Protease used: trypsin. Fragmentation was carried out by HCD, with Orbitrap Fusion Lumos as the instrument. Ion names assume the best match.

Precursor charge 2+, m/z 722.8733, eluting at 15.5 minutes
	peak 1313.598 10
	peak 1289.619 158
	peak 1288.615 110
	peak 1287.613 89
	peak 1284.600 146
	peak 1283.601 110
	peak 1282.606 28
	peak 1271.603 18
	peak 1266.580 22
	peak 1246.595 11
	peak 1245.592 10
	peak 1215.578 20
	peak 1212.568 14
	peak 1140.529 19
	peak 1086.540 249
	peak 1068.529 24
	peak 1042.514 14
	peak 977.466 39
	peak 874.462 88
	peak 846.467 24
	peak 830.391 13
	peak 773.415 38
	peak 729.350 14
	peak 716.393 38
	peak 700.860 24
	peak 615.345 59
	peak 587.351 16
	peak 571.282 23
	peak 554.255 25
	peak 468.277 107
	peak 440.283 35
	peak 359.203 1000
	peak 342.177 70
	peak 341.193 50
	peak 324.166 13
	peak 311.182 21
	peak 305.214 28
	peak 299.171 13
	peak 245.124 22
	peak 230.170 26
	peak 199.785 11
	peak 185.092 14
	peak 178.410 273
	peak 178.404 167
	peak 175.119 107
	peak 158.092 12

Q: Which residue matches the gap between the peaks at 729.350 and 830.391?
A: Delta = 101.041; match: threonine (T) (residue mass 101.048).

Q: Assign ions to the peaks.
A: y1 +R = 175.119, y3 +PS = 359.203, y5 +PD = 571.282, y7 +GT = 729.350, y8 +T = 830.391, y9 +F = 977.466, b1 +(tmtpro)-Y = 468.277, b2 +F = 615.345, b3 +T = 716.393, b4 +G = 773.415, b5 +T = 874.462, b7 +PD = 1086.540, y1-NH3 = 158.092, y2-NH3 = 245.124, y3-H2O = 341.193, y3-NH3 = 342.177, y5-NH3 = 554.255, b7-H2O = 1068.529, a1 = 440.283, a2 = 587.351, a5 = 846.467, internal PS = 185.092, whole tag = 305.214

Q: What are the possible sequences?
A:
1. (tmtpro)-YFTGTPDPSR, very high